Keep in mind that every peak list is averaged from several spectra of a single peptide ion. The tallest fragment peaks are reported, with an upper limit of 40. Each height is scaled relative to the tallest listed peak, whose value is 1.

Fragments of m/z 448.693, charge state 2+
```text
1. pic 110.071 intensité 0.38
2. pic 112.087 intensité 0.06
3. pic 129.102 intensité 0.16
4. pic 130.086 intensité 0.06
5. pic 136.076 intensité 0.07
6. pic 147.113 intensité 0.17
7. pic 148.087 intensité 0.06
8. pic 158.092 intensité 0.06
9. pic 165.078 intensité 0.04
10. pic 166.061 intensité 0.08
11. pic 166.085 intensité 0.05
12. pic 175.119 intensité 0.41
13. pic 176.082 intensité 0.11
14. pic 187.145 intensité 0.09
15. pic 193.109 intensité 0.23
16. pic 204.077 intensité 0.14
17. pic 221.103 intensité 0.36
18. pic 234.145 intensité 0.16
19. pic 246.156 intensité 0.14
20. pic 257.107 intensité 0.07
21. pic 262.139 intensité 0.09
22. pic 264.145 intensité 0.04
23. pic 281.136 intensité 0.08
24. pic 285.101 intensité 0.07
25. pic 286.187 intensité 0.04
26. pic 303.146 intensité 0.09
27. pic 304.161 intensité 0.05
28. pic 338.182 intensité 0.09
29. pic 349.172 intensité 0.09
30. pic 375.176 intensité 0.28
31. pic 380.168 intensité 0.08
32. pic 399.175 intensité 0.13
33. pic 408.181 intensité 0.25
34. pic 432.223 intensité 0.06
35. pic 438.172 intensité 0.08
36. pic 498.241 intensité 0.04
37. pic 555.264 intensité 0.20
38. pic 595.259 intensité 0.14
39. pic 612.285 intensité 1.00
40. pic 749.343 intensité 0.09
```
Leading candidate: M(+15.99)HGGGHER
Match confidence: 99%
Modified residues: oxidation on M1 | Elemental formula: C34H53N15O12S | Bonds covered: 6 of 7 | From protein: Cysteine desulfurase IscS (iscS, P0A6B7) | Protein's organism: Escherichia coli | Stretches of unproven order: G5-H6
Explained peaks:
* 110.071 = immonium H
* 112.087 = immonium R-NH3
* 158.092 = y(1)-NH3+
* 175.119 = y(1)+
* 221.103 = b(2)-CH4SO+
* 257.107 = a(2)+
* 285.101 = b(2)+
* 304.161 = y(2)+
* 375.176 = y(7)++
* 498.241 = y(4)+
* 555.264 = y(5)+
* 595.259 = y(6)-NH3+
* 612.285 = y(6)+
* 749.343 = y(7)+

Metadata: Sampled organism(s): Escherichia coli. Ion dissociation was performed by HCD.